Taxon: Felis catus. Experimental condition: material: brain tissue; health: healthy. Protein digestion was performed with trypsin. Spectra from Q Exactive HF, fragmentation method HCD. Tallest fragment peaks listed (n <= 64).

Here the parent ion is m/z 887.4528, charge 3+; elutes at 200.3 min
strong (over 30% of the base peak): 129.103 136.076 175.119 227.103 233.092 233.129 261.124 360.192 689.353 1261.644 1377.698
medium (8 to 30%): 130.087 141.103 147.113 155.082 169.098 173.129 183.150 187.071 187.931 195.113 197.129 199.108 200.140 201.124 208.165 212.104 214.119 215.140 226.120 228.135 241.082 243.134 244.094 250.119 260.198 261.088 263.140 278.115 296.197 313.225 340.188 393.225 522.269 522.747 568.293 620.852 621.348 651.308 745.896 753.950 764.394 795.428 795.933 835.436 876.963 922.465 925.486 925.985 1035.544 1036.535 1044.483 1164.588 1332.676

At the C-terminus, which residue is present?
Arginine, symbol R.

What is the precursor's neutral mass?
2659.337 Da = 3 × (m/z − 1.00728).

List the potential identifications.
{"LSLETEGAGEGAAAAAPELSALEEAFR": 0.99}

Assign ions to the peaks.
175.119 = y1; 393.225 = y3; 522.269 = y4; 651.308 = y5; 764.394 = y6; 835.436 = y7; 922.465 = y8; 1035.544 = y9; 1164.588 = y10; 1261.644 = y11; 1332.676 = y12; 201.124 = b2; 1044.483 = b11; 296.197 = b3-H2O; 173.129 = a2; 214.119 = int. AAA; 244.094 = int. GEG; 340.188 = int. PEL

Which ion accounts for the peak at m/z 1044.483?
What appears at m/z 1044.483 is b11, namely the first 11 residues (LSLETEGAGEG), charge 1+.

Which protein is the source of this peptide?
Tubulin polymerization promoting protein (TPPP, A0ABI7VPM0), residues 56 to 82.

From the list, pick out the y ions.
y1, y3, y4, y5, y6, y7, y8, y9, y10, y11 and y12.